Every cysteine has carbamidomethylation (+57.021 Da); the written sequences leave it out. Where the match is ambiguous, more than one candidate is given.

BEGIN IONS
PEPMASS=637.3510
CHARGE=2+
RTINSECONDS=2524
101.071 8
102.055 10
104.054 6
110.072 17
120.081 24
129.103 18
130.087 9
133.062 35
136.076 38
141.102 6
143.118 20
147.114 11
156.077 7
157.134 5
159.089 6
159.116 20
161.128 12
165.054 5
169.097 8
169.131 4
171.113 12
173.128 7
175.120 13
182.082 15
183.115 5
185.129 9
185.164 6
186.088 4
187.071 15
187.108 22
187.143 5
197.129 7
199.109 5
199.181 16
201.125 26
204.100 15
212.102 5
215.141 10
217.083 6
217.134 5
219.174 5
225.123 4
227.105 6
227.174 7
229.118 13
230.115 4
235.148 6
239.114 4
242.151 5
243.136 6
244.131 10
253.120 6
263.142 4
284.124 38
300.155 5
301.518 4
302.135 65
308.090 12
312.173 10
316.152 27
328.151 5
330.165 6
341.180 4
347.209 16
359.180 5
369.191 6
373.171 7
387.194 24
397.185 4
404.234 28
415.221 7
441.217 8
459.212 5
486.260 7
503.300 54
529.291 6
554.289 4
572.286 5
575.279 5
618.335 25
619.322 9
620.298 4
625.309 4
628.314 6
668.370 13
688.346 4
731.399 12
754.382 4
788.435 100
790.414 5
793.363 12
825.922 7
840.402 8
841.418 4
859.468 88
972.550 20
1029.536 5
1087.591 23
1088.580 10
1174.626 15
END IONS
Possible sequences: none found
Precursor neutral mass: 1272.687 Da

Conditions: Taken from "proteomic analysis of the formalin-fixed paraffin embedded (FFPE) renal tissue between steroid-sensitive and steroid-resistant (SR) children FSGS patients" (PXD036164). The sample under study is from Homo sapiens. Recorded for this sample: material: kidney biopsy, formalin-fixed paraffin-embedded; clinical group: focal segmental glomerulosclerosis (children). The proteins were cleaved with trypsin. How were the spectra acquired? On Q Exactive HF, using HCD.